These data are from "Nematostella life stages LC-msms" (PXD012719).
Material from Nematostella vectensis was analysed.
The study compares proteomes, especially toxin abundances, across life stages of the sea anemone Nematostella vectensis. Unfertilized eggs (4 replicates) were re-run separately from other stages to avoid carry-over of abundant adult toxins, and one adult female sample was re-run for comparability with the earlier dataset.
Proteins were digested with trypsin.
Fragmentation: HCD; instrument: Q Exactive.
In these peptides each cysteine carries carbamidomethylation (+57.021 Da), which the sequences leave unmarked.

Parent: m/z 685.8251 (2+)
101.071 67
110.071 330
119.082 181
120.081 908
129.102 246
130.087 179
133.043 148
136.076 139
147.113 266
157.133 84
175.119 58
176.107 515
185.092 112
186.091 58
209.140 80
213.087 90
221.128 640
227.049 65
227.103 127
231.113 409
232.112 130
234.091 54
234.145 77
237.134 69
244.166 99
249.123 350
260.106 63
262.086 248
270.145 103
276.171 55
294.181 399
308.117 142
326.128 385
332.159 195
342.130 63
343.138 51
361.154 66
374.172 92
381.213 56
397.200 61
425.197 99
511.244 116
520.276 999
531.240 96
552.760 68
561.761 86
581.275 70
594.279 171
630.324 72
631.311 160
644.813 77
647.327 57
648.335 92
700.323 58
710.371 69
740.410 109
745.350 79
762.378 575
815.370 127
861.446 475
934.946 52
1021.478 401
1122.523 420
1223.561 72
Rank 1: FTTCVNQPEFK
P(correct): 0.99
Lower-ranked matches: nothing close
Chemical formula: C61H91N15O19S
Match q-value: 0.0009
Protein: Elongation factor 1-gamma (NEMVEDRAFT_v1g178546, A7RIW1)
Residues: 187-197
Specificity: one end was not made by the enzyme
Order not shown by the fragments: P8-E9
Fragment annotation: 101.071 is immonium Q, 120.081 is immonium F, 129.102 is y1-H2O, 130.087 is y1-NH3, 133.043 is immonium C(cam), 147.113 is y1, 221.128 is a2, 227.103 is internal PE, 231.113 is b2-H2O, 232.112 is internal CV-CO, 234.091 is internal TC-CO, 249.123 is b2, 260.106 is internal CV, 262.086 is internal TC, 276.171 is y2-H2O, 294.181 is y2, 332.159 is b3-H2O, 361.154 is internal TCV, 374.172 is internal PEF, 511.244 is y8^2, 520.276 is y4, 552.760 is y9-H2O^2, 561.761 is y9^2, 630.324 is y5-H2O, 631.311 is y5-NH3, 648.335 is y5, 745.350 is y6-NH3, 762.378 is y6, 861.446 is y7, 1021.478 is y8, 1122.523 is y9, 1223.561 is y10